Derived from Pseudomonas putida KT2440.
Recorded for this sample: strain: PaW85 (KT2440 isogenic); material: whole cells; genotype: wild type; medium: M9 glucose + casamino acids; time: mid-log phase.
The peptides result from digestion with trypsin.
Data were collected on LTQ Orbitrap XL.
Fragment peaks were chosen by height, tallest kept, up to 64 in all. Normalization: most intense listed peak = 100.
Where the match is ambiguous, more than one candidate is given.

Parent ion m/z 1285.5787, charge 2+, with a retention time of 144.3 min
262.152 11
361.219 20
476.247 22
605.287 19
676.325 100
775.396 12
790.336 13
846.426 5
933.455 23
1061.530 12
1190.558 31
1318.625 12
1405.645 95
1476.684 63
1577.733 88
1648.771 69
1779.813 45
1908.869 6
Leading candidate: ISDM[+15.9949]SQQM[+15.9949]AAASQQQSAVAEDVSR
Confidence: 0.90
Not ruled out: none close
Modifications: oxidation on M4 and oxidation on M8 | Chemical formula: C100H168N32O43S2 | Calculated monoisotopic mass: 2569.1384 Da | Error: +1.7 ppm | Intensity explained: 35% | Bond coverage: 9 of 23 | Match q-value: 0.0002 | From protein: Chemotaxis protein (BGP82_03755, A0A2S3XDR0) | Protein positions: 456-479 | Neutral mass: 2569.143 Da
Ions assigned: y2 = 262.152 | y3 = 361.219 | y4 = 476.247 | y5 = 605.287 | y6 = 676.325 | y7 = 775.396 | y8 = 846.426 | y9 = 933.455 | y10 = 1061.530